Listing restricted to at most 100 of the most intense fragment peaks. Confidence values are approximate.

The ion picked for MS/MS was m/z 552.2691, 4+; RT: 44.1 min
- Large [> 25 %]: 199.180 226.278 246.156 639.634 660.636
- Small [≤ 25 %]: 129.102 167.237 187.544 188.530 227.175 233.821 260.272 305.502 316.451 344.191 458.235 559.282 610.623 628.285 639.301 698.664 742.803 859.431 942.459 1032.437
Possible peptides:
1) IISPDRNDAFAM[Oxidation]GDKTPDAR	90%
Molecular formula: C92H148N28O33S
Mass error: -0.5 ppm
Cleavages seen: 6 of 19
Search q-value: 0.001
Source protein: Uncharacterized protein (CHLRE_12g494100v5, A0A2K3D1T9)
Residues: 98-117
Protein's organism: Chlamydomonas reinhardtii
Observed mass: 2205.047 Da
Stretches of unproven order: S3-M12, G13-D14, P17-D18, A19-R20
What each peak is: 199.180 [a2], 227.175 [b2], 246.156 [y2], 344.191 [y6(2+)], 458.235 [y4], 559.282 [y5], 639.301 [y12-18(2+)], 660.636 [y18(3+)], 859.431 [y8], 942.459 [y9-64]

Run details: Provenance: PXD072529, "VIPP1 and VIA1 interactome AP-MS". The study covers Synechocystis sp. PCC 6803 and Chlamydomonas reinhardtii. Experimental condition: extract: co-immunoprecipitation eluate, in-gel trypsin digest. The protease here was trypsin. Peptides were fragmented with HCD.